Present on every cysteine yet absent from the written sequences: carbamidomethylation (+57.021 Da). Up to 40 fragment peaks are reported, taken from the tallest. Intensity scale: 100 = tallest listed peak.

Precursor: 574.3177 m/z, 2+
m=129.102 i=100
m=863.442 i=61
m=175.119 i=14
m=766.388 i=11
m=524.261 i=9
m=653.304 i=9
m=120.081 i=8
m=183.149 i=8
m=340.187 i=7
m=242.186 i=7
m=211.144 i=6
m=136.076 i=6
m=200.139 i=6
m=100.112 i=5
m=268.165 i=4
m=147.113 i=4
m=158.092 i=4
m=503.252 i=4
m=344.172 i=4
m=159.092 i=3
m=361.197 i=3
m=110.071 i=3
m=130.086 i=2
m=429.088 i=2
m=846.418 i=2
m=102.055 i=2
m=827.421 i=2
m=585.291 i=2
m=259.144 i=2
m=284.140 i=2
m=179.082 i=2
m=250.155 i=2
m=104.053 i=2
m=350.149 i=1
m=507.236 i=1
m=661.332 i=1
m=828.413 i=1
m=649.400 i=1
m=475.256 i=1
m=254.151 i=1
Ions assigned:
m/z 175.119: y1
m/z 361.197: y2
m/z 524.261: y3
m/z 653.304: y4
m/z 766.388: y5
m/z 863.442: y6
m/z 158.092: y1-NH3
m/z 344.172: y2-NH3
m/z 507.236: y3-NH3
m/z 846.418: y6-NH3
m/z 268.165: b2-NH3
m/z 129.102: a1
m/z 183.149: internal-PL-CO
m/z 211.144: internal-PL
m/z 340.187: internal-PLE
m/z 350.149: internal-YW
m/z 503.252: internal-PLEY
m/z 102.055: imm(E)
m/z 136.076: imm(Y)
m/z 159.092: imm(W)
Possible sequences: {"[Carbamyl]-LKPLEYWR": "very strong"}
Theoretical neutral mass: 1146.6186 Da | Protein: Centromere protein C (CENPC, Q03188) | Residues: 745-752

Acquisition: Sample species: Homo sapiens. Recorded for this sample: clinical group: histologically normal; time: adult; material: CD4+ T cells; extract: basic reversed-phase peptide fractionation; method: basic reversed-phase fractionation, LTQ Orbitrap Velos; fraction: 15. Protein digestion was performed with trypsin. Peptide fragmentation: HCD.